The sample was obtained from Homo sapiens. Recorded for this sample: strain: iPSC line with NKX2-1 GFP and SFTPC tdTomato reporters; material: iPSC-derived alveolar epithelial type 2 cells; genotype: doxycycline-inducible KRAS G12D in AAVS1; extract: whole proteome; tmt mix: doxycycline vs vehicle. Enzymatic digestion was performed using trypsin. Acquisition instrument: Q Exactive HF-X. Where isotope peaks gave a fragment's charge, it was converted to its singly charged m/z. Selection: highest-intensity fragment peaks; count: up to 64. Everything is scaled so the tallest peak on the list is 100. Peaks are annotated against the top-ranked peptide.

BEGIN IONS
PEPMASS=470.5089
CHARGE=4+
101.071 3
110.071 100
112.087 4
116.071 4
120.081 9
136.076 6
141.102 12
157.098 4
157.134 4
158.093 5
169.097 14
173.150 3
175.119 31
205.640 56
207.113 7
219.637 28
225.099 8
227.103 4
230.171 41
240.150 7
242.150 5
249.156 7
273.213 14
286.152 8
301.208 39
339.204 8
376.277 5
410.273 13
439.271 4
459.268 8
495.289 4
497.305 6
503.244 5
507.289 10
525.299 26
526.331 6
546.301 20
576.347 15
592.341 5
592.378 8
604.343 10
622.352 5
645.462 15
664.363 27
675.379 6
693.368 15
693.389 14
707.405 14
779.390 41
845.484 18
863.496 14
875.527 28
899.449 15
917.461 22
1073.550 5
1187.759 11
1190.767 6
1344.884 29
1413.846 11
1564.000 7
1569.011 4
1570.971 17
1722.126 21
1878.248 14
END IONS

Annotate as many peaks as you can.
y1 +R 175.12, y4 +GVQ 459.27, y5 +S 546.30, y6 +F 693.37, y8 +HS 917.46, y10 +GV 1073.55, b1 +[+229.1629]-A 301.21, b2 2+ +H 219.64, b3 +S 525.30, b4 +P 622.35, b5 +A 693.39, b7 +LG 863.50, y1-NH3 158.09, y2-NH3 286.15, y8-H2O 899.45, b3-H2O 507.29, b4-H2O 604.34, b5-H2O 675.38, b7-H2O 845.48, a1 273.21, a2 410.27, a3 497.31, internal PA-CO 141.10, internal GV 157.10, internal PA 169.10, internal HS 225.10, internal ALG 242.15, internal PALG 339.20, immonium Q 101.07, immonium H 110.07, immonium R-NH3 112.09, immonium F 120.08, tag ion 230.17

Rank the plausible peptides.
[+229.1629]-AHSPALGVHSFSGVQR 99%